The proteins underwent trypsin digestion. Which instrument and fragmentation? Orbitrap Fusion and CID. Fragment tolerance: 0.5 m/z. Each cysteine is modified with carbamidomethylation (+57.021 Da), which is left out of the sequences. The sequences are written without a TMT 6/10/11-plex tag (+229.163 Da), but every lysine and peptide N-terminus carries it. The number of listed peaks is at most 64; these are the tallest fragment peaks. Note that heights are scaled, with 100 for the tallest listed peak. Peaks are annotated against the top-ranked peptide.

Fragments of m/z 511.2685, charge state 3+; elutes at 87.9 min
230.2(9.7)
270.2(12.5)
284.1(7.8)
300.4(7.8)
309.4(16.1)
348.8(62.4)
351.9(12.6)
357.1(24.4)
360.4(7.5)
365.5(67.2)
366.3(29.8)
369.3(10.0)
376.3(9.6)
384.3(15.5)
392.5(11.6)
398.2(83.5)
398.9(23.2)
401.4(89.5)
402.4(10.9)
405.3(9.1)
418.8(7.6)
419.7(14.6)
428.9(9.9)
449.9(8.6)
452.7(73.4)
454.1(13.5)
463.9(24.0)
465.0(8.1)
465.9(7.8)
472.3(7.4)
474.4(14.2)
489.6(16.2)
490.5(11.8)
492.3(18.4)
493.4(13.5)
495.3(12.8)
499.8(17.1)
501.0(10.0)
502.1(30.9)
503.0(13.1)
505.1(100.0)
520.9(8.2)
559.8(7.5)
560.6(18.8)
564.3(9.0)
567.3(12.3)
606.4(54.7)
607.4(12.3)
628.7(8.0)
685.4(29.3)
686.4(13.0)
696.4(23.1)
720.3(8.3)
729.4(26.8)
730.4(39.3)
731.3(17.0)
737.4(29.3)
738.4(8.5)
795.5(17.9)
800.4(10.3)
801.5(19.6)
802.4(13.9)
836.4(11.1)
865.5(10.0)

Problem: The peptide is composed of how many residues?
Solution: The peptide has 11 residues.

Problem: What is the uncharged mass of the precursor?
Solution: It comes to 1530.784 Da, via (m/z − 1.00728) × 3.

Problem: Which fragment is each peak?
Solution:
* 405.3 = y3 +MVR
* 492.3 = y4 +S
* 606.4 = y5 +N
* 737.4 = y6 +M
* 369.3 = y6^2
* 836.4 = y7 +V
* 418.8 = y7^2
* 567.3 = b3 +HSL
* 284.1 = b3^2
* 696.4 = b4 +E
* 348.8 = b4^2
* 795.5 = b5 +V
* 398.2 = b5^2
* 463.9 = b6^2 +M
* 520.9 = b7^2 +N
* 564.3 = b8^2 +S
* 607.4 = y5 iso1
* 738.4 = y6 iso1

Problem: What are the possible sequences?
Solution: HSLEVMNSMVR
Chance of being right: 0.99
Other possibilities: nothing close

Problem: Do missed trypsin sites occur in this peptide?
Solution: Zero missed sites.

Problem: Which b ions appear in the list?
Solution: b3, b4, b5, b6, b7 and b8.

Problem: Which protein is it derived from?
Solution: Tyrosine-protein phosphatase non-receptor type 14 (PTPN14, Q15678), residues 641 to 651.

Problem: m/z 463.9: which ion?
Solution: That peak, m/z 463.9, is b6^2: the first 6 residues (HSLEVM), charge 2+.